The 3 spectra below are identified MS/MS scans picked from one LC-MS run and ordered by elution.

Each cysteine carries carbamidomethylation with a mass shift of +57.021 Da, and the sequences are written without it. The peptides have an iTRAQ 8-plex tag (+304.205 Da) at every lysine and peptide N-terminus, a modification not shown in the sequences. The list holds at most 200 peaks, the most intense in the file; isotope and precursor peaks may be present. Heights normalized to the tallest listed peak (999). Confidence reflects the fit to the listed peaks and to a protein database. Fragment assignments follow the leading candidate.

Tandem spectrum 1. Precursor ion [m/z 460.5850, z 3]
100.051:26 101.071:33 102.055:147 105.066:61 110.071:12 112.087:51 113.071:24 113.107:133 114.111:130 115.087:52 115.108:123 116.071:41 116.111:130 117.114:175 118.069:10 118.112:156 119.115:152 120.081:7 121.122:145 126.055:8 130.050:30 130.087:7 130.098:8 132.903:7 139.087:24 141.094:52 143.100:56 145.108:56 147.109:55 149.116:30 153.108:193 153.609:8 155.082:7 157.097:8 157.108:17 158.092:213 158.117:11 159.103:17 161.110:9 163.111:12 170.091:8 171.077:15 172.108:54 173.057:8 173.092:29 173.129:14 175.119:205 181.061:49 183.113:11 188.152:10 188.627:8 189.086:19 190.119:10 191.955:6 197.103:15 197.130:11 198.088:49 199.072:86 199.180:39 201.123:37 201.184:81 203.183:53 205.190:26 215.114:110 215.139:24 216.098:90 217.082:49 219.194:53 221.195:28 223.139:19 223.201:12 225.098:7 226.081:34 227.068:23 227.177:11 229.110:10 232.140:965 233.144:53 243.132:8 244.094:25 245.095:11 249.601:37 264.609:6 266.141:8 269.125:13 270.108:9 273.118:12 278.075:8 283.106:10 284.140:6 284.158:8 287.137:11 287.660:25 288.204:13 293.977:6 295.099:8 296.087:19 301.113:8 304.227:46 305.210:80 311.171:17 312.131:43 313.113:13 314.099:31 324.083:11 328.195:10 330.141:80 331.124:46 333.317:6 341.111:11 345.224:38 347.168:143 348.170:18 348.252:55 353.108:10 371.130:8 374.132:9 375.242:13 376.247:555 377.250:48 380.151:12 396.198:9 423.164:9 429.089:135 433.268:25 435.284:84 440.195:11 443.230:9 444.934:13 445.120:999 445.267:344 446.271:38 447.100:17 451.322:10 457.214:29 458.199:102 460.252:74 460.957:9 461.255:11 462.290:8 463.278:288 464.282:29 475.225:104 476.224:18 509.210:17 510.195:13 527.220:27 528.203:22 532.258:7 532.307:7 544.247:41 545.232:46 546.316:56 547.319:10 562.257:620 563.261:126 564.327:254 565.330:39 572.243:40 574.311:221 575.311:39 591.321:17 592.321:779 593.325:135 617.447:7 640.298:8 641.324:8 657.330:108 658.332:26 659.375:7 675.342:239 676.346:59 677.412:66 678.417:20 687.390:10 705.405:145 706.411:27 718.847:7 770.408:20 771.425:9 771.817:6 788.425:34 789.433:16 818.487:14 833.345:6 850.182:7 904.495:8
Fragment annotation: 101.071 imm. Q | 102.055 imm. E | 112.087 imm. R-NH3 | 113.107 tag reporter | 114.111 tag reporter | 115.108 tag reporter | 116.111 tag reporter | 117.114 tag reporter | 118.112 tag reporter | 119.115 tag reporter | 121.122 tag reporter | 157.108 y1-H2O | 158.092 y1-NH3 | 173.057 internal DG | 173.129 internal LS-CO | 175.119 y1 | 183.113 internal LS-H2O | 189.086 internal SE-CO | 198.088 internal SQ-H2O | 199.072 internal SE-H2O | 199.180 internal LL-CO | 201.123 internal LS | 215.114 y2-NH3 | 215.139 internal EL-CO | 216.098 internal SQ | 217.082 internal SE | 227.177 internal LL | 229.110 y4-H2O++ | 232.140 y2 | 233.144 y2 M+1 | 243.132 internal EL | 244.094 internal QD | 273.118 y5-NH3++ | 301.113 internal QDG | 305.210 whole tag | 313.113 internal SQD-H2O | 330.141 y3-NH3 | 331.124 internal SQD | 347.168 y3 | 348.170 y3 M+1 | 348.252 a1 | 376.247 b1 | 377.250 b1 M+1 | 435.284 a2 | 445.267 b2-H2O | 446.271 b2-H2O M+1 | 457.214 y4-H2O | 458.199 y4-NH3 | 463.278 b2 | 464.282 b2 M+1 | 475.225 y4 | 476.224 y4 M+1 | 544.247 y5-H2O | 545.232 y5-NH3 | 562.257 y5 | 563.261 y5 M+1 | 564.327 a3 | 565.330 a3 M+1 | 574.311 b3-H2O | 575.311 b3-H2O M+1 | 592.321 b3 | 593.325 b3 M+1 | 657.330 y6-H2O | 658.332 y6-H2O M+1 | 675.342 y6 | 676.346 y6 M+1 | 677.412 a4 | 678.417 a4 M+1 | 687.390 b4-H2O | 705.405 b4 | 706.411 b4 M+1 | 770.408 y7-H2O | 788.425 y7 | 789.433 y7 M+1 | 818.487 b5
First choice: ASELLSQDGR
Posterior probability: 99%
Calculated mass: 1378.7359 Da | Intensity explained: 71%

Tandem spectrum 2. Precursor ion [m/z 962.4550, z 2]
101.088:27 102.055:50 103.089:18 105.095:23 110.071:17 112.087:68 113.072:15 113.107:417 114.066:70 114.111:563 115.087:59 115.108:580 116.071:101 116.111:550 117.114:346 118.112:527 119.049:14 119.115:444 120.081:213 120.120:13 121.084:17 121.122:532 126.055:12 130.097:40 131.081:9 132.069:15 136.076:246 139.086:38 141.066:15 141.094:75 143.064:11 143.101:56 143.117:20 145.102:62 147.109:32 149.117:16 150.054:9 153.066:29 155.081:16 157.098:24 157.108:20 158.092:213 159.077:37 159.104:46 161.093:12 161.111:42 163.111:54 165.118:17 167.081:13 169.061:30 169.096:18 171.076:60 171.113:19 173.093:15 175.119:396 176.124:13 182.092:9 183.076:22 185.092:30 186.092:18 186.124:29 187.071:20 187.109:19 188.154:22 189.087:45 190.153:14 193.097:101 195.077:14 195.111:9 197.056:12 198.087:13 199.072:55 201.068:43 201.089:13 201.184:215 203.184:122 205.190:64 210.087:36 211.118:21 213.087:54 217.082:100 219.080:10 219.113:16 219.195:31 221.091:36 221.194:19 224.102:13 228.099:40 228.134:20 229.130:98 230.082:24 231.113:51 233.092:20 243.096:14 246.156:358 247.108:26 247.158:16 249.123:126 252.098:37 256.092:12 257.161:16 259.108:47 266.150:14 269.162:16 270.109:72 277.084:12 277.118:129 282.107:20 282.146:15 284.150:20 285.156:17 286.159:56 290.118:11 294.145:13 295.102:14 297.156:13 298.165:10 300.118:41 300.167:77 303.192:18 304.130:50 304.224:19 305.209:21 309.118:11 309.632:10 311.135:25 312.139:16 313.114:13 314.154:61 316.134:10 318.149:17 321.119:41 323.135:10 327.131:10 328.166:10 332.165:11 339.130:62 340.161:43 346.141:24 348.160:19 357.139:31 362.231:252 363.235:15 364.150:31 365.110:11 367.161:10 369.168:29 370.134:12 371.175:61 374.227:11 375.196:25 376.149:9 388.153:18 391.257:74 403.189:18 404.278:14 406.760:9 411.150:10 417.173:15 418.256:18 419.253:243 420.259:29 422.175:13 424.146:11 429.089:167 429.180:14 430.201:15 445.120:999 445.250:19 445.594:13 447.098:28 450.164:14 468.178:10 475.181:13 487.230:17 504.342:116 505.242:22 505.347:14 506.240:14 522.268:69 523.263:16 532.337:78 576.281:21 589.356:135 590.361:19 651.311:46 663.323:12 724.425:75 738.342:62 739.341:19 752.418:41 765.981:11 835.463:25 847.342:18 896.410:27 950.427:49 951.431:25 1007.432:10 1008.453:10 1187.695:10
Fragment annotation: 102.055 imm. E | 112.087 imm. R-NH3 | 113.107 tag reporter | 114.111 tag reporter | 115.108 tag reporter | 116.111 tag reporter | 117.114 tag reporter | 118.112 tag reporter | 119.115 tag reporter | 120.120 tag reporter | 121.122 tag reporter | 136.076 imm. Y | 157.108 y1-H2O | 158.092 y1-NH3 | 175.119 y1 | 176.124 y1 M+1 | 228.134 internal GLG | 229.130 y2-NH3 | 246.156 y2 | 247.158 y2 M+1 | 305.209 whole tag | 346.141 internal SEF-H2O | 348.160 internal FEA | 362.231 b1 | 363.235 b1 M+1 | 364.150 internal SEF | 375.196 y3 | 391.257 a2 | 419.253 b2 | 420.259 b2 M+1 | 504.342 a3 | 505.242 y4-NH3 | 505.347 a3 M+1 | 506.240 y4-NH3 M+1 | 522.268 y4 | 523.263 y4 M+1 | 532.337 b3 | 589.356 b4 | 590.361 b4 M+1 | 651.311 y5 | 724.425 a5 | 738.342 y6 | 739.341 y6 M+1 | 752.418 b5 | 835.463 b6-CH4SO | 896.410 y8 | 1007.432 y9-H2O | 1008.453 y9-H2O M+1
First choice: GGLGYM(+15.99)EGTSEFEAR
Posterior probability: 99%
Calculated mass: 1922.8987 Da | Intensity explained: 55%

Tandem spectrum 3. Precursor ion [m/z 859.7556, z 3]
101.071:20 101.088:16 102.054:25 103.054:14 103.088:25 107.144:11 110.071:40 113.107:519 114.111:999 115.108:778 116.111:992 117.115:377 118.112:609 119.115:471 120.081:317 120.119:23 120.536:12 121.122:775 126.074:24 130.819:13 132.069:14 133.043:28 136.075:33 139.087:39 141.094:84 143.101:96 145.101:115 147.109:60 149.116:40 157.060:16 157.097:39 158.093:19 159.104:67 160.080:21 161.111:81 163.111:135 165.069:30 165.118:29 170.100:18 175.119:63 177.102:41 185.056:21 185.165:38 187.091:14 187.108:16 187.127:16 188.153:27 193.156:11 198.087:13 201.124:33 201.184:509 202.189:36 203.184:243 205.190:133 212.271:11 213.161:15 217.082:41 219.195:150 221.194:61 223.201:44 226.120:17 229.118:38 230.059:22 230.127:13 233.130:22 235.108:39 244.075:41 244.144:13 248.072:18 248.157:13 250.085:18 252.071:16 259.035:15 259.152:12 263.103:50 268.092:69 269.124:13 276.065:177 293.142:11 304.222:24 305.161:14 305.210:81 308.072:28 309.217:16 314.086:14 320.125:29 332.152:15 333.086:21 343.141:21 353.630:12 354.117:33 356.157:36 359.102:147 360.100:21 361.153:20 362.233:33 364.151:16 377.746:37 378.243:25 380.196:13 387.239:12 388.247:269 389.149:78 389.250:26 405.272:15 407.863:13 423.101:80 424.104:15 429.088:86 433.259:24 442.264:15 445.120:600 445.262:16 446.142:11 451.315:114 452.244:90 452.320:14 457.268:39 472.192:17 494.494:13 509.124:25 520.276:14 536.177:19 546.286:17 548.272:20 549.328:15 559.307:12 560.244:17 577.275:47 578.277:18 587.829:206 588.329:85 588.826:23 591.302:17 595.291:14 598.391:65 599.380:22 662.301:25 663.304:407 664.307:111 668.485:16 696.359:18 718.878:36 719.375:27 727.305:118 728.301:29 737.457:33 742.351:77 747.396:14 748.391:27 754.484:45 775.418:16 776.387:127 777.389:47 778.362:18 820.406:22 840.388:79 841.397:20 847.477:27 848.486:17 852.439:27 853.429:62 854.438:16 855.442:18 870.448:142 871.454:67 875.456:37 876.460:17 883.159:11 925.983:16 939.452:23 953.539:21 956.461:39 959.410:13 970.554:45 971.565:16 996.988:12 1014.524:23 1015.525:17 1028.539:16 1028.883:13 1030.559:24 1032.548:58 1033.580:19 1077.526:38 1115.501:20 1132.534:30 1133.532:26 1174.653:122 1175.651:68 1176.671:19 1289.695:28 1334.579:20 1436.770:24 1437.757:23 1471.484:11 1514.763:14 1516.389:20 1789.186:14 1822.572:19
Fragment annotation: 102.054 imm. E | 113.107 tag reporter | 114.111 tag reporter | 115.108 tag reporter | 116.111 tag reporter | 117.115 tag reporter | 118.112 tag reporter | 119.115 tag reporter | 120.119 tag reporter | 121.122 tag reporter | 133.043 imm. C(cam) | 305.210 whole tag | 377.746 y3++ | 378.243 y3++ M+1 | 433.259 y4-H2O++ | 442.264 y4++ | 451.315 y1 | 452.244 b1 | 452.320 y1 M+1 | 548.272 b2-CH4SO | 559.307 y6++ | 587.829 y7++ | 588.329 y7++ M+1 | 588.826 y7++ M+2 | 598.391 y2 | 663.304 b3-CH4SO | 664.307 b3-CH4SO M+1 | 718.878 y9++ | 719.375 y9++ M+1 | 727.305 b3 | 728.301 b3 M+1 | 737.457 y3-NH3 | 754.484 y3 | 776.387 y10++ | 840.388 b4 | 841.397 b4 M+1 | 875.456 b5-CH4SO | 876.460 b5-CH4SO M+1 | 925.983 y13++ | 939.452 b5 | 953.539 y5-NH3 | 970.554 y5 | 971.565 y5 M+1 | 1077.526 b7-CH4SO | 1174.653 y7 | 1175.651 y7 M+1 | 1176.671 y7 M+2 | 1289.695 y8 | 1436.770 y9 | 1437.757 y9 M+1
First choice: M(+15.99)CDLVSDFDGFSERFK
Posterior probability: 99%
Calculated mass: 2576.2501 Da | Intensity explained: 54%

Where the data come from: The sample analysed here came from Rattus rattus. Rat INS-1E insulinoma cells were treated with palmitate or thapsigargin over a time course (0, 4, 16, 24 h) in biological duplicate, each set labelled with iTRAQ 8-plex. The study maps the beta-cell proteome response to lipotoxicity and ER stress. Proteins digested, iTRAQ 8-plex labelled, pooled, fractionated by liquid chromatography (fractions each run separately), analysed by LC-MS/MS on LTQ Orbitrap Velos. Conditions of this sample: material: INS-1E insulinoma cells; strain: INS-1E. Protease used: trypsin. Which instrument and fragmentation? LTQ Orbitrap Velos and HCD.